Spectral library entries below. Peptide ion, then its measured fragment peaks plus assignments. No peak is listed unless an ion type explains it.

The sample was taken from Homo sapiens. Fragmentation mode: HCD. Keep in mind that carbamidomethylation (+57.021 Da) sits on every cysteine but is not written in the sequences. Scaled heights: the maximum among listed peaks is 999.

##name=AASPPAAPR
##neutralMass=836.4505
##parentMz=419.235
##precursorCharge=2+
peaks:
1. 115.09/83 a2+
2. 143.08/123 b2+
3. 157.10/158 int. SP-CO
4. 167.08/32 int. SP-H2O
5. 169.10/18 int. PA
6. 175.12/12 y1+
7. 185.09/112 int. SP
8. 212.10/13 b3-H2O+
9. 230.12/57 b3+
10. 255.15/37 y2-NH3+
11. 256.15/224 y5++
12. 272.17/33 y2+
13. 304.68/514 y6++
14. 339.19/143 y7-H2O++
15. 343.21/24 y3+
16. 414.25/143 y4+
17. 511.30/999 y5+
18. 608.35/306 y6+
19. 695.39/136 y7+
Match probability: 0.99